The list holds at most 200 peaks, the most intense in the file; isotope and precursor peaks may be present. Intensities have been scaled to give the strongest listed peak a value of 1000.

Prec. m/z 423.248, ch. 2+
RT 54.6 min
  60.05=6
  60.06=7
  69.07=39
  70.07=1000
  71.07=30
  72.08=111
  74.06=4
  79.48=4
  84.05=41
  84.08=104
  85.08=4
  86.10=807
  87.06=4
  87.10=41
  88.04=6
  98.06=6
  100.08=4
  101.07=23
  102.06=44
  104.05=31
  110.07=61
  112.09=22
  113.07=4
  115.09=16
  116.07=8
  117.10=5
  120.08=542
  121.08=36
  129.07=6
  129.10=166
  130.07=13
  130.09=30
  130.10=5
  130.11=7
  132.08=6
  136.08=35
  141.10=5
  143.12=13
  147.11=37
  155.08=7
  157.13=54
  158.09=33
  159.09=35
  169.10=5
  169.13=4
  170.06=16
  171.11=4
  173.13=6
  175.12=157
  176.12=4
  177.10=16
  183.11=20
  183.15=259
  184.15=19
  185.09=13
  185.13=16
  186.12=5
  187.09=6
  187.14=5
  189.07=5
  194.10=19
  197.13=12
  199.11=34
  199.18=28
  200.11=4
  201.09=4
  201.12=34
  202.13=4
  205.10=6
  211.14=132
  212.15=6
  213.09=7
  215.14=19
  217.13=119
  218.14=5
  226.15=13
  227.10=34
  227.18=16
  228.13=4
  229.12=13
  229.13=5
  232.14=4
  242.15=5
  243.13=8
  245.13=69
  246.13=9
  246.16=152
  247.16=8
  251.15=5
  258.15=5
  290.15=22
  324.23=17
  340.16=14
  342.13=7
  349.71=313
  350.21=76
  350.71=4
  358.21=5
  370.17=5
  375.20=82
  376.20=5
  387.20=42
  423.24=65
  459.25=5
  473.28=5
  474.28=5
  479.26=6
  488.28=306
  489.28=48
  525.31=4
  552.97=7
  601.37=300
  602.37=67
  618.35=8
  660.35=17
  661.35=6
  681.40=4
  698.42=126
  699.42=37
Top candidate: FPLLEAR, 99%
Monoisotopic mass: 844.4807 Da
Explained intensity: 78%
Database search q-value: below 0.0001
Precursor neutral mass: 844.481 Da
Order taken from the database: none
Fragment ions:
- imm. P, 70.07
- imm. L/I, 86.10
- imm. F, 120.08
- y6²⁺, 349.71
- y4, 488.28
- y5, 601.37
- int PL-CO, 183.15
- y1, 175.12
- y2, 246.16
- int PL, 211.14
- y6, 698.42
- a2, 217.13
- y3, 375.20
- y6²⁺ isotope, 350.21
- b2, 245.13
- y5 isotope, 602.37
- y4 isotope, 489.28
- imm. E, 102.06
- imm. E-H2O, 84.05
- imm. L/I isotope, 87.10
- y6 isotope, 699.42
- imm. F isotope, 121.08
- y1-NH3, 158.09
- imm. P isotope, 71.07
- int LL-CO, 199.18
- imm. R-NH3, 112.09
- int PL-CO isotope, 184.15
- int LE-CO, 215.14
- int PLL, 324.23
- int LL, 227.18
- b2 isotope, 246.13
- y2 isotope, 247.16
- int LE, 243.13
- int PL isotope, 212.15
- a2 isotope, 218.14
- y3 isotope, 376.20
- b3, 358.21
- y2-NH3, 229.13
- y1 isotope, 176.12
- int EA, 201.09
- y6²⁺ 2nd isotope, 350.71

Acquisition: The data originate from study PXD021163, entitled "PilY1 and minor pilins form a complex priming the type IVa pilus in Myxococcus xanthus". The sample originates from Myxococcus xanthus DK 1622. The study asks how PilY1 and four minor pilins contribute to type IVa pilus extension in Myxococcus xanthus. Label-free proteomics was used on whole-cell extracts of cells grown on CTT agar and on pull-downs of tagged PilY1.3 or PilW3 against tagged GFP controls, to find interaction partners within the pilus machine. Experimental condition: strain: DK1622 derivative. Protease used: trypsin. Data acquired on Q Exactive.